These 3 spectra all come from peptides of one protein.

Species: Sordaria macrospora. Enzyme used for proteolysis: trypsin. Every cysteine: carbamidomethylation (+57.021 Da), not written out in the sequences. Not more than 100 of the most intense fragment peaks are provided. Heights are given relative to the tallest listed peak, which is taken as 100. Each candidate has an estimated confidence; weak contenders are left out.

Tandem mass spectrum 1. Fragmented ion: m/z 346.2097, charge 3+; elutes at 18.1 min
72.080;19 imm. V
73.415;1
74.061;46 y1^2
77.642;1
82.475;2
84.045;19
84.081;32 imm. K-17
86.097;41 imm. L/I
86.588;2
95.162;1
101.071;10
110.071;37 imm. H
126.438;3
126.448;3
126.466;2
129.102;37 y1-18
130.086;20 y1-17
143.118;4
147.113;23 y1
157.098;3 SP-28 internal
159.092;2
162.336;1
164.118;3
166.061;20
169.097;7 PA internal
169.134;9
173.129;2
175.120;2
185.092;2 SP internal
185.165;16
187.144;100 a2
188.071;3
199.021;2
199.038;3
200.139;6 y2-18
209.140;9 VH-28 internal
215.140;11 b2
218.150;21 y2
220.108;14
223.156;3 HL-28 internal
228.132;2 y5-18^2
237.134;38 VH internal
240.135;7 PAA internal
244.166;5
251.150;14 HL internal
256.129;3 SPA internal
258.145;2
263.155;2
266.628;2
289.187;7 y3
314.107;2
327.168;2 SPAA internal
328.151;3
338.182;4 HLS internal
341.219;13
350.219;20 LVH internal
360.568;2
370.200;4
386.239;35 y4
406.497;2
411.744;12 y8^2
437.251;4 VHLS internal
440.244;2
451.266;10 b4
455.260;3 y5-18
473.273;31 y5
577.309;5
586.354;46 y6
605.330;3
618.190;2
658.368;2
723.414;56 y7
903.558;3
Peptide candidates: {"TLVHLSPAAK": "near certain, 99%"}

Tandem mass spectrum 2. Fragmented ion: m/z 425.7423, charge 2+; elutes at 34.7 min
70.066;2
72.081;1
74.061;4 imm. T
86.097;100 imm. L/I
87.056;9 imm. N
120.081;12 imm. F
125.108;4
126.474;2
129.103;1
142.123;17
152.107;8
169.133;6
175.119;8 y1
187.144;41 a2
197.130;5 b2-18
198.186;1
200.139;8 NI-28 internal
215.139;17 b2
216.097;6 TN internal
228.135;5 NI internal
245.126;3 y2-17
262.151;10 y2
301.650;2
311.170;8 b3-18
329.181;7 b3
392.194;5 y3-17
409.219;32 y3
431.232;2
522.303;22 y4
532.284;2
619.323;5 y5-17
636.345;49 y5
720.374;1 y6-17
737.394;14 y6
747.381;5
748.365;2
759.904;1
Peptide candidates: {"LTNIFSR": "near certain, 99%"}

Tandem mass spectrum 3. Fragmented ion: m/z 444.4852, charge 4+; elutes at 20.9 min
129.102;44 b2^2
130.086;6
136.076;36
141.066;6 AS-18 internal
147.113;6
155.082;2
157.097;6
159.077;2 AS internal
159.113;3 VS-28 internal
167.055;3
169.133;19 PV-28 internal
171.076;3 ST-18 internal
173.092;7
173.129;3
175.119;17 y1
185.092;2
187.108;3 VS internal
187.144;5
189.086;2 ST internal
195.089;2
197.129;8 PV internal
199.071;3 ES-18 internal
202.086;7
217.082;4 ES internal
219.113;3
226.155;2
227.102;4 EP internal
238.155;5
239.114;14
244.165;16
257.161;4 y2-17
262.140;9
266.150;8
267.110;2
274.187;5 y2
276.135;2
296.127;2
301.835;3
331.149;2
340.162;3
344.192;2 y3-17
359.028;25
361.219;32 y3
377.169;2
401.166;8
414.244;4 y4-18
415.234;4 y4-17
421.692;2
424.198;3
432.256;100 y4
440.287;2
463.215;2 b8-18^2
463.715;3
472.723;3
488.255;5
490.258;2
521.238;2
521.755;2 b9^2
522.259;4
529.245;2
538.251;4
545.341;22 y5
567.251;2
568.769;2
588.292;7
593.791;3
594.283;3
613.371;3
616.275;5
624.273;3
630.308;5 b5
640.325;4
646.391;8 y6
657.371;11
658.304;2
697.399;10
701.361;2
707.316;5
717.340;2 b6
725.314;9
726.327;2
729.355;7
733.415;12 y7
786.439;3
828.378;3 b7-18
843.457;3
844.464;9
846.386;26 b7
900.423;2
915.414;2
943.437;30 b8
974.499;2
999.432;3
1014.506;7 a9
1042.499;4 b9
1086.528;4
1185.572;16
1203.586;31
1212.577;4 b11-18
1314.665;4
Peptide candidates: {"KKDEESEPVSTIASVR": "near certain, 99%"}

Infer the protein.
DNA topoisomerase 2 (SMACR_01010, A0A8S8ZW60).